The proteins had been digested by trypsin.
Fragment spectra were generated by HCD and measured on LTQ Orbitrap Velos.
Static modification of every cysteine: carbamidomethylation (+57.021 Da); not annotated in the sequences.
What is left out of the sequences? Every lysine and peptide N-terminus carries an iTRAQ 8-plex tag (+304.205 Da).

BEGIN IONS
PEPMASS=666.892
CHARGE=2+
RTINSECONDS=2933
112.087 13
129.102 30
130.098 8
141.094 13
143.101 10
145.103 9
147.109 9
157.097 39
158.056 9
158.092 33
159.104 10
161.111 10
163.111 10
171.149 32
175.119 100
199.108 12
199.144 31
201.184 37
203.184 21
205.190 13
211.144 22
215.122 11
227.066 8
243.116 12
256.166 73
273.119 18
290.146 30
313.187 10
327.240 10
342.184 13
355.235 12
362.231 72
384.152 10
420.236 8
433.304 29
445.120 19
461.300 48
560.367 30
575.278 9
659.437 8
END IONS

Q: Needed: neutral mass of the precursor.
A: The calculation (m/z − 1.00728) × 2 returns 1331.769 Da.

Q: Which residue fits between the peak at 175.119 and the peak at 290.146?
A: Between the peaks lies a gap of 115.027, matching aspartate (D), for which the residue mass is 115.027.

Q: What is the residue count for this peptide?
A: 10 residues in total.

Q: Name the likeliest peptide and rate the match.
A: GVVVVGVEDR
Probability: 99%

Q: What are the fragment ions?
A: 175.119 y(1) | 256.166 int. VVG | 362.231 b(1) | 461.300 b(2) | 157.097 int. VG | 158.092 y(1)-NH3 | 171.149 int. VV-CO | 199.144 int. VV | 560.367 b(3) | 290.146 y(2) | 129.102 int. VG-CO | 433.304 a(2) | 273.119 y(2)-NH3 | 112.087 imm(R-NH3) | 355.235 int. VVVG | 575.278 y(5) | 659.437 b(4)

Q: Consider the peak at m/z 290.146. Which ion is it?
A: For m/z 290.146, the assignment is y(2): the last 2 residues (DR), charge 1+.

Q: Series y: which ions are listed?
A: y1, y2 and y5.